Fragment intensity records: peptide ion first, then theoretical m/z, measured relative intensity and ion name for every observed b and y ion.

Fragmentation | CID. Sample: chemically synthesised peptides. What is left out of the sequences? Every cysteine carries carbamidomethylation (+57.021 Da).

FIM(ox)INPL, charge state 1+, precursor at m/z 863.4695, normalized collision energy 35
261.160;2(b2+) 343.198;1(y3+)
408.195;33(b3+) 456.282;1(y4+)
521.279;14(b4+) 603.317;4(y5+)
635.322;100(b5+) 732.375;5(b6+)

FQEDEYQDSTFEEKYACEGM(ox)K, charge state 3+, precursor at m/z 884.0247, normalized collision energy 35
276.134;4(b2+) 351.170;1(y3+)
405.177;2(b3+) 501.723;1(y8++)
520.204;2(b4+) 566.244;1(y9++)
640.243;2(y5+) 649.246;2(b5+)
704.300;1(y11++) 711.280;3(y6+)
754.823;3(y12++) 798.339;6(y13++)
812.310;2(b6+) 855.853;11(y14++)
874.343;18(y7+) 919.882;10(y15++)
1001.414;25(y16++) 1002.438;1(y8+)
1055.395;1(b8+) 1065.935;14(y17++)
1123.449;31(y18++) 1150.452;1(b18++)
1178.963;21(b19++) 1187.970;100(y19++)
1243.475;4(b10+)

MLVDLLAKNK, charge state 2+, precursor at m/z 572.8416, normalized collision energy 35
245.132;41(b2+) 261.156;19(y2+)
343.732;5(y6++) 344.200;13(b3+)
389.251;15(y3+) 401.245;5(y7++)
442.767;12(b8++) 450.779;76(y8++)
459.227;23(b4+) 460.288;44(y4+)
499.789;3(b9++) 507.321;38(y9++)
685.395;11(b6+) 686.456;46(y6+)
756.432;13(b7+) 801.483;83(y7+)
884.527;8(b8+) 900.551;100(y8+)
998.570;12(b9+) 1013.635;11(y9+)

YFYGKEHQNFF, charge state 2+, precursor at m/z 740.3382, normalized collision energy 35
311.139;29(b2+) 313.155;7(y2+)
411.182;1(y6++) 427.198;2(y3+)
463.214;1(b7++) 474.202;7(b3+)
475.230;4(y7++) 503.741;100(y8++)
527.243;7(b8++) 531.224;4(b4+)
555.256;7(y4+) 584.265;37(b9++)
585.272;61(y9++) 657.799;96(b10++)
659.319;24(b5+) 692.315;15(y5+)
788.361;10(b6+) 821.358;6(y6+)
925.420;27(b7+) 949.453;6(y7+)
1006.474;33(y8+) 1053.479;23(b8+)
1167.522;9(b9+) 1169.537;35(y9+)

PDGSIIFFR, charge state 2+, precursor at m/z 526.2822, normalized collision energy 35
175.119;8(y1+) 213.087;17(b2+)
270.108;17(b3+) 322.187;17(y2+)
348.216;4(y5++) 357.140;10(b4+)
391.732;3(y6++) 469.256;69(y3+)
470.225;30(b5+) 582.340;100(y4+)
583.309;47(b6+) 695.424;46(y5+)
730.377;8(b7+) 782.456;22(y6+)
839.477;40(y7+) 877.445;7(b8+)
954.504;98(y8+)

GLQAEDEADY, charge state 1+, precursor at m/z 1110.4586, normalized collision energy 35
370.208;2(b4+) 499.251;10(b5+)
612.215;1(y5+) 614.278;11(b6+)
741.257;6(y6+) 743.321;31(b7+)
812.294;11(y7+) 814.358;66(b8+)
929.385;100(b9+) 940.353;11(y8+)